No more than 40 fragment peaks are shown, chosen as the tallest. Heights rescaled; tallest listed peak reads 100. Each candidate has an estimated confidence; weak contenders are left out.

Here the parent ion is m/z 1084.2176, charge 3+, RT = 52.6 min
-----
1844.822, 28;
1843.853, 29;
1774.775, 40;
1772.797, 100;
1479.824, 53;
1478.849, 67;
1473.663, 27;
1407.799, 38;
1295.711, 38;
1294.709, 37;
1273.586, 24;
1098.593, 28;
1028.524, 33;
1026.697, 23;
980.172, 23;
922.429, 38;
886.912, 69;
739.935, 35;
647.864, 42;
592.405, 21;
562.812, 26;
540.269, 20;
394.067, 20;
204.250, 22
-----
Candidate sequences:
* GLPSTRPIEFPVIAPSDAENMFDLLTYEK, low
Annotated peaks: 540.269 = y4, 647.864 = b12++, 739.935 = b14++, 886.912 = y15++, 922.429 = y16++, 1028.524 = y8, 1098.593 = b10, 1294.709 = b12, 1295.711 = b12 13C, 1407.799 = b13, 1478.849 = b14, 1772.797 = y15, 1843.853 = y16

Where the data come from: The sample was obtained from Ferrimicrobium acidiphilum DSM 19497. Recorded for this sample: strain: DSM 19497; material: cells. Digestion of the proteins employed trypsin. The spectra come from Orbitrap Fusion, and fragmentation was by HCD.